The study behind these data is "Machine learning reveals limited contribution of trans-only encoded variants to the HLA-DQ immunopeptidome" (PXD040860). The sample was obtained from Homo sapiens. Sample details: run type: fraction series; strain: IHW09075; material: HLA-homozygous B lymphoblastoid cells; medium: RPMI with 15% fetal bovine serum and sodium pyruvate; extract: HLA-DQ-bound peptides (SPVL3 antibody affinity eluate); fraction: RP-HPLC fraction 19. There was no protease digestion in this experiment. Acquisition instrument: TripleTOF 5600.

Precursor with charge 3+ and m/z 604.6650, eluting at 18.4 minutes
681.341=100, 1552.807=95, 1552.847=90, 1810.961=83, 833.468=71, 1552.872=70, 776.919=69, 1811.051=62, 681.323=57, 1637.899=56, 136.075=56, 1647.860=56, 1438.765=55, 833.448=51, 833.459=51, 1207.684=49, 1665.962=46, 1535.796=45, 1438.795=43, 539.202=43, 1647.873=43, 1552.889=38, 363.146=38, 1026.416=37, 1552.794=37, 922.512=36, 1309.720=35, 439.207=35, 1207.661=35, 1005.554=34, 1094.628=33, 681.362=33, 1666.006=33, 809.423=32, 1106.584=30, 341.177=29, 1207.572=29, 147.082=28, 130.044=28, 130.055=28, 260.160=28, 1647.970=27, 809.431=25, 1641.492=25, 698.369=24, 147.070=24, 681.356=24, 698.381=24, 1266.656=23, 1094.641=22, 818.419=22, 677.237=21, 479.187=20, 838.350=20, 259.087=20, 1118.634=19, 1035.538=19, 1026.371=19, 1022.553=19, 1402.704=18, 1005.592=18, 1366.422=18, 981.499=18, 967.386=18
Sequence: (pyro)-QQGRLDKLTVTSQNLQ
ID confidence: high
Theoretical neutral mass: 1810.9537 Da
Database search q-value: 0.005
From protein: HLA class II histocompatibility antigen gamma chain (CD74, P04233)
Location: 74-89
Organism: Homo sapiens
Precursor neutral mass: 1810.973 Da
Order taken from the database: Q1-D6, T9-Q13
Peak annotations: 260.160 = y2, 681.323 = b6, 809.423 = b7, 922.512 = b8, 1438.765 = b13, 1552.807 = b14, 776.919 = b14++, 833.448 = b15++, 1005.554 = b9-H2O, 1535.796 = b14-NH3, 1647.873 = b15-H2O